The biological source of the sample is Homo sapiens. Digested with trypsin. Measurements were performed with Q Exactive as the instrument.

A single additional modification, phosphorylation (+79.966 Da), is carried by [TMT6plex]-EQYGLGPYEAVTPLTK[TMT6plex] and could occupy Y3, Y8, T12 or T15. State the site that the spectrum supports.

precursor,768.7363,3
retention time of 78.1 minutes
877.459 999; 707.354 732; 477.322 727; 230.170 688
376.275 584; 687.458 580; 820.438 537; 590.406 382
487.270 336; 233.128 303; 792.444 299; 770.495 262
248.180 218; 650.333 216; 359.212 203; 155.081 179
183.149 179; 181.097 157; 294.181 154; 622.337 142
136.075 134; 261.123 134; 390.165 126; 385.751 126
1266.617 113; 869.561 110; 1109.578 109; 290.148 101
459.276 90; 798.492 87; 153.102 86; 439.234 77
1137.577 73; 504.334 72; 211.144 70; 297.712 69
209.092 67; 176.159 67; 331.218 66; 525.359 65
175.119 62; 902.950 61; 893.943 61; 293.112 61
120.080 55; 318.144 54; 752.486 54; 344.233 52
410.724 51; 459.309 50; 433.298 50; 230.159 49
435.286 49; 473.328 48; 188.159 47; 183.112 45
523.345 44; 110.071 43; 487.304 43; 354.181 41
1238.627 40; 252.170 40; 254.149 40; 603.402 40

The residue carrying it is T12: [TMT6plex]-EQYGLGPYEAVT[Phospho]PLTK[TMT6plex]. Ion(s) y2 at 477.322, y3 at 590.406 and y4 at 687.458: match for T12, no match for T15. The site that agrees with b8 at 1137.577 and b9 at 1266.617 is T12 and not Y8. The fragment evidence, b4 at 707.354, b5 at 820.438 and b6 at 877.459, agrees with T12 but not with Y3.

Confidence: 99%
Explained peaks: 376.275 is y1, 477.322 is y2, 590.406 is y3, 687.458 is y4, 344.233 is y4++, 359.212 is b1, 487.270 is b2, 650.333 is b3, 707.354 is b4, 820.438 is b5, 877.459 is b6, 1137.577 is b8, 1266.617 is b9, 459.309 is y2-H2O, 230.159 is y2-H2O++, 770.495 is y5-H3PO4, 385.751 is y5-H3PO4++, 869.561 is y6-H3PO4, 435.286 is y6-H3PO4++, 331.218 is a1, 459.276 is a2, 622.337 is a3, 792.444 is a5, 1109.578 is a8, 1238.627 is a9, 155.081 is int(GP), 183.149 is int(PL-CO), 211.144 is int(PL), 233.128 is int(PY-CO), 261.123 is int(PY), 293.112 is int(YE), 318.144 is int(GPY), 390.165 is int(PYE), 136.075 is imm. Y, 230.170 is tag ion